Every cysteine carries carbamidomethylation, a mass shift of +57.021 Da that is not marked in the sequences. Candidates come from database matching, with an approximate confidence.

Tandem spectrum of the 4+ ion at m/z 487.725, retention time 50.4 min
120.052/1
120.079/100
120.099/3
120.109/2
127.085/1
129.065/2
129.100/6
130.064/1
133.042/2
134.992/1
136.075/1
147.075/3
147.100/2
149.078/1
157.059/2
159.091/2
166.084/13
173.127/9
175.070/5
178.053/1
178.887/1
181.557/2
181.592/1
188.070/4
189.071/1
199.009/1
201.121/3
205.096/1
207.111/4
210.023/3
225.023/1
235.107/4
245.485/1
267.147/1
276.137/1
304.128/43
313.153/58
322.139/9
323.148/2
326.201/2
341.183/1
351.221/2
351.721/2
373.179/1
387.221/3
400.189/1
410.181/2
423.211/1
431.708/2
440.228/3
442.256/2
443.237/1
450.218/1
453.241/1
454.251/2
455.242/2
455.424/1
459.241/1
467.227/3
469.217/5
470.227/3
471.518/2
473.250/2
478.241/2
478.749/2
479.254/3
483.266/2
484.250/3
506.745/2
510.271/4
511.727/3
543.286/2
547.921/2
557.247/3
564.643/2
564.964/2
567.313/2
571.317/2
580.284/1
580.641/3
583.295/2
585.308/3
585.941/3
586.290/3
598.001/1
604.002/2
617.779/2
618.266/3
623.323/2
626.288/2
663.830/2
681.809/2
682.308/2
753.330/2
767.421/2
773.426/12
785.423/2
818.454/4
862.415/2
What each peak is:
- 166.084: y1
- 862.415: b8
- 431.708: b8++
- 511.727: b9++
- 617.779: b11++
- 681.809: b12++
- 557.247: b14+++
- 341.183: int(PDK)
- 120.079: imm(F)
- 133.042: imm(C(cam))
- 682.308: b12++ M+1
Proposed peptide: KFGRNGSDCPDKFCLF
P(correct): 0.90
Close rivals: none close
Calculated monoisotopic mass: 1946.8767 Da
Matched intensity: 30%
Bond coverage: 6 of 15
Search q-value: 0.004
Protein: Lactotransferrin (LTF, P02788)
Observed mass: 1946.871 Da
Order taken from the database: K1-D8, P10-D11, F13-C14

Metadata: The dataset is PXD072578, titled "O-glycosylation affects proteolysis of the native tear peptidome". Source organism: Homo sapiens. Endogenous (native) tear fluid peptides were profiled to characterise circulating O-glycopeptides and how O-glycan proximity affects proteolytic cleavage. Tear fluid from two individual donors and one pooled sample was analysed label-free without enzymatic digestion. The sample: material: tear fluid; extract: endogenous peptides (10 kDa filtrate). No protease step here; the peptides were measured undigested. Fragmentation by HCD; spectra measured on Orbitrap Eclipse.